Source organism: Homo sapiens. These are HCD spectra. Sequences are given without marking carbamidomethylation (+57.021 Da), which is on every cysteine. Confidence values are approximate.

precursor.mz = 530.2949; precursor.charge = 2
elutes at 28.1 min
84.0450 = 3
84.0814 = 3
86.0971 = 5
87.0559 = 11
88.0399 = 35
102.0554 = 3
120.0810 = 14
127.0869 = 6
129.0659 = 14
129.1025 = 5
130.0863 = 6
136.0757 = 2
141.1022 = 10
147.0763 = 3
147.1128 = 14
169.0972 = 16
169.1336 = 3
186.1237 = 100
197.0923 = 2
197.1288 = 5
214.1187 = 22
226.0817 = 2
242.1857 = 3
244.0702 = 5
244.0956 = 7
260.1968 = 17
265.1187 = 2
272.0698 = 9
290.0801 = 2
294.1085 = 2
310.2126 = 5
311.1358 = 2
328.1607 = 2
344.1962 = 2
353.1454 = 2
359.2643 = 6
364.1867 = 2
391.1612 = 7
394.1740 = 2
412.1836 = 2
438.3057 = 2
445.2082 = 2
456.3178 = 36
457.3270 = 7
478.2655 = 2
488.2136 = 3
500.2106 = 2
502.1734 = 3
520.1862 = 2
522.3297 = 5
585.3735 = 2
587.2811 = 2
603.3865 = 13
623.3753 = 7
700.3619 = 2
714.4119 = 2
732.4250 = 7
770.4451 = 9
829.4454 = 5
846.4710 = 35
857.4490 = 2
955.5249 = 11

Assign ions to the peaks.
84.0450,imm E-H2O
84.0814,imm K-NH3
86.0971,imm L/I
87.0559,a1
102.0554,imm E
120.0810,imm F
129.1025,y1-H2O
130.0863,y1-NH3
147.1128,y1
169.1336,PV-CO internal
186.1237,a2
197.0923,b2-NH3
197.1288,PV internal
214.1187,b2
242.1857,y2-H2O
260.1968,y2
310.2126,PVL internal
311.1358,b3-NH3
328.1607,b3
344.1962,FPV internal
359.2643,y3
391.1612,NEF internal
438.3057,y4-H2O
456.3178,y4
488.2136,NEFP internal
603.3865,y5
714.4119,y6-H2O
732.4250,y6
829.4454,y7-NH3
846.4710,y7

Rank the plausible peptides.
1. NVNEFPVLK (99%)